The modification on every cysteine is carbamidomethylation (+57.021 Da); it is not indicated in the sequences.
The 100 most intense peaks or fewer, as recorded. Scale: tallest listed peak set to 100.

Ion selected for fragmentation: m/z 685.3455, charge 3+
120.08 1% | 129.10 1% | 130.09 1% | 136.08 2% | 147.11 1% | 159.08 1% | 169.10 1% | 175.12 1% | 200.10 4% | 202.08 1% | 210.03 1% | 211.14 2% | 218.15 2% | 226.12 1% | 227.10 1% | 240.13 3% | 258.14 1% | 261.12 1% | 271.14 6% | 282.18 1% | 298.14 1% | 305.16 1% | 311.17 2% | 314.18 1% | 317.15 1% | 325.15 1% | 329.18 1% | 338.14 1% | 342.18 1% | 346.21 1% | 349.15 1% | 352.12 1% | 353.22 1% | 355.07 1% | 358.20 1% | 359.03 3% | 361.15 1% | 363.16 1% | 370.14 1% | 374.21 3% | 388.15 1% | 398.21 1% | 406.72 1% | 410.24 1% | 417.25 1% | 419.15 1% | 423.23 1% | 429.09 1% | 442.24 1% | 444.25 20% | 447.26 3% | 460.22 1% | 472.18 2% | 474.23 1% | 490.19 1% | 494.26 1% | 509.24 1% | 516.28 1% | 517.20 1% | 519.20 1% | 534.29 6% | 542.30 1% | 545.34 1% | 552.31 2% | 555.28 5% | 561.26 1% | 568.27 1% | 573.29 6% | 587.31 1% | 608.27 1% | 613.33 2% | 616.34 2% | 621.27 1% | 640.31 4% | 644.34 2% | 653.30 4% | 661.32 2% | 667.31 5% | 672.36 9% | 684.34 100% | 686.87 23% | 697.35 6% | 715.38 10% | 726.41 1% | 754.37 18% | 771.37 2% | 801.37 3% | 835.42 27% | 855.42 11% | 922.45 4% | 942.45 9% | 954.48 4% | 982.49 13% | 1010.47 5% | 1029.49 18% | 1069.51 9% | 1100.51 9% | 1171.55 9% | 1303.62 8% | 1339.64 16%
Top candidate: AQAAPIYPAAASSTGYSTQAK
ID confidence: 99%
Modifications: none
Elemental formula: C90H140N24O31
Monoisotopic mass: 2053.0116 Da
Intensity explained: 35%
Cleavages seen: 17 of 20
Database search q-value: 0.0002
Fragment matches:
| m/z | ion |
|---|---|
| 129.10 | y1-H2O |
| 130.09 | y1-NH3 |
| 136.08 | imm(Y) |
| 147.11 | y1 |
| 159.08 | int AS |
| 169.10 | int AP |
| 200.10 | b2 |
| 211.14 | int PI |
| 218.15 | y2 |
| 240.13 | int AAP |
| 261.12 | int YP |
| 271.14 | b3 |
| 282.18 | int API |
| 314.18 | a4 |
| 317.15 | int STQ |
| 325.15 | b4-NH3 |
| 329.18 | y3-NH3 |
| 342.18 | b4 |
| 346.21 | y3 |
| 353.22 | int AAPI |
| 374.21 | int PIY |
| 398.21 | int PAAAS |
| 447.26 | y4 |
| 516.28 | y5-H2O |
| 534.29 | y5 |
| 542.30 | int PIYPA |
| 552.31 | b6 |
| 613.33 | int PIYPAA |
| 661.32 | y14-H2O^2 |
| 697.35 | y6 |
| 715.38 | b7 |
| 754.37 | y7 |
| 855.42 | y8 |
| 942.45 | y9 |
| 1029.49 | y10 |
| 1100.51 | y11 |
| 1171.55 | y12 |
| 1339.64 | y14 |

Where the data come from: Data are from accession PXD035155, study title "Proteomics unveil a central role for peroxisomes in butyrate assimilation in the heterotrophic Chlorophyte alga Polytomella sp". Taxon: Polytomella sp. SAG 198.80. Sample details: strain: SAG 198.80; material: cells; medium: HAP medium with acetate (1 gC/L); time: exponential growth phase. Digestion protease: trypsin. Data acquired on Q Exactive HF.